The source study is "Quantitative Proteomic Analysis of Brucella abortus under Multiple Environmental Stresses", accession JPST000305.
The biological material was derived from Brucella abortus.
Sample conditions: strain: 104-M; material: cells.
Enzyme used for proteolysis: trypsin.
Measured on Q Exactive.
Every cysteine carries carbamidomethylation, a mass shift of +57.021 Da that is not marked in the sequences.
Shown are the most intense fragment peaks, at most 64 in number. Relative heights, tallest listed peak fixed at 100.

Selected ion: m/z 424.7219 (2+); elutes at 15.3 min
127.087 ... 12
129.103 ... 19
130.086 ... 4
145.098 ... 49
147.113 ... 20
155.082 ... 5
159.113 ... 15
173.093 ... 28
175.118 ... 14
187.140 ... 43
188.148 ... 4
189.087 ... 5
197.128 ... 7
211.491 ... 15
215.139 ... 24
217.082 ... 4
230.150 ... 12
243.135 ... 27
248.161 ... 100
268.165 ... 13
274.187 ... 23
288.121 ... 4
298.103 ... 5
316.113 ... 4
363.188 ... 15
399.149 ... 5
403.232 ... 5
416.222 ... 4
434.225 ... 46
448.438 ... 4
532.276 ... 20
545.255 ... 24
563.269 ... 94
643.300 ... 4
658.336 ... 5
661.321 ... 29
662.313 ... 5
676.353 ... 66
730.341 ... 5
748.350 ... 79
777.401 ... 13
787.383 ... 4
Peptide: ATIEADTK
Probability correct: 0.99
Alternatives: none close
Modified residues: none | Protein match: Probable peptidyl-prolyl cis-trans isomerase (ppi, Q57D43) | Protein positions: 189-196 | Protein's organism: Brucella abortus
Marked peaks: 129.103 y1-H2O, 130.086 y1-NH3, 145.098 a2, 147.113 y1, 155.082 b2-H2O, 173.093 b2, 189.087 int DT-CO, 197.128 int TI-H2O, 215.139 int TI, 217.082 int DT, 230.150 y2-H2O, 243.135 int IE, 248.161 y2, 268.165 b3-H2O, 288.121 int ADT, 298.103 int EAD-H2O, 316.113 int EAD, 363.188 y3, 434.225 y4, 545.255 y5-H2O, 563.269 y5, 658.336 y6-H2O, 676.353 y6, 777.401 y7